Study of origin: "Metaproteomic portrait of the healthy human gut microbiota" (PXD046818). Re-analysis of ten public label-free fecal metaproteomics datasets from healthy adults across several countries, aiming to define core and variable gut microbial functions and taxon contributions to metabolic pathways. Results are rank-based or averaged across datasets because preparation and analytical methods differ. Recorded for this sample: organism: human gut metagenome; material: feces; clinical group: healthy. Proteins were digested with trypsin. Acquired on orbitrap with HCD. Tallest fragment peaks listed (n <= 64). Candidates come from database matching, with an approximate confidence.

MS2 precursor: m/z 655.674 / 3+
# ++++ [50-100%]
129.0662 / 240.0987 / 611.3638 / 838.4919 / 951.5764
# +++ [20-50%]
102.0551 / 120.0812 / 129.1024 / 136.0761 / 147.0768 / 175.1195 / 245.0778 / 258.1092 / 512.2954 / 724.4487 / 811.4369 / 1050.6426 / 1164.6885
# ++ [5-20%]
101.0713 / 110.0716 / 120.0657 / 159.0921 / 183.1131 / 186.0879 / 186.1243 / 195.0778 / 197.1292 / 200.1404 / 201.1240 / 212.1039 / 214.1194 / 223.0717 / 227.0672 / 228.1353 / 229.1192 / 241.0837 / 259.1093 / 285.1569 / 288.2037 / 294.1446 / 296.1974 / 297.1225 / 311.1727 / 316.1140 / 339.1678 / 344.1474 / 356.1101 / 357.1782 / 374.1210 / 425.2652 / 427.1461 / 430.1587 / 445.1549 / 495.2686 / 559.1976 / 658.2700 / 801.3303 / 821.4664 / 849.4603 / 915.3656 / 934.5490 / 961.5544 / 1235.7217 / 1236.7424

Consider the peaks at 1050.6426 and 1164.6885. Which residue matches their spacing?
A difference of 114.0459 is observed; it matches asparagine (N), residue mass 114.0429.

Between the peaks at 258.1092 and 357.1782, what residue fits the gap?
Observed 99.0690, residue mass 99.0684, matched to valine (V).

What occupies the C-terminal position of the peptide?
R, that is, arginine.

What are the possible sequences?
EQVEDEANVLNIVSHLR
Probability: 99%

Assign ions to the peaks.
{"101.0713": "immonium Q", "102.0551": "a1", "110.0716": "immonium H", "175.1195": "y1", "186.0879": "internal AN", "186.1243": "internal NV-CO", "200.1404": "internal QV-CO", "201.1240": "internal VE-CO", "214.1194": "internal NV", "227.0672": "internal ED-H2O", "228.1353": "internal QV", "229.1192": "internal VE", "240.0987": "b2-H2O", "241.0837": "b2-NH3", "245.0778": "internal ED", "258.1092": "b2", "285.1569": "internal ANV", "288.2037": "y2", "316.1140": "internal DEA", "339.1678": "b3-H2O", "344.1474": "internal VED", "356.1101": "internal EDE-H2O", "357.1782": "b3", "374.1210": "internal EDE", "425.2652": "y3", "430.1587": "internal DEAN", "445.1549": "internal EDEA", "495.2686": "y4-NH3", "512.2954": "y4", "611.3638": "y5", "724.4487": "y6", "801.3303": "b7", "821.4664": "y7-NH3", "838.4919": "y7", "915.3656": "b8", "934.5490": "y8-NH3", "951.5764": "y8", "1050.6426": "y9", "1164.6885": "y10", "1235.7217": "y11"}

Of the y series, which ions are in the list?
y1, y2, y3, y4, y5, y6, y7, y8, y9, y10 and y11.

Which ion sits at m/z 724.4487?
m/z 724.4487 = y6; the last 6 residues (IVSHLR), charge 1+.

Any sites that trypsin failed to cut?
Missed sites: 0.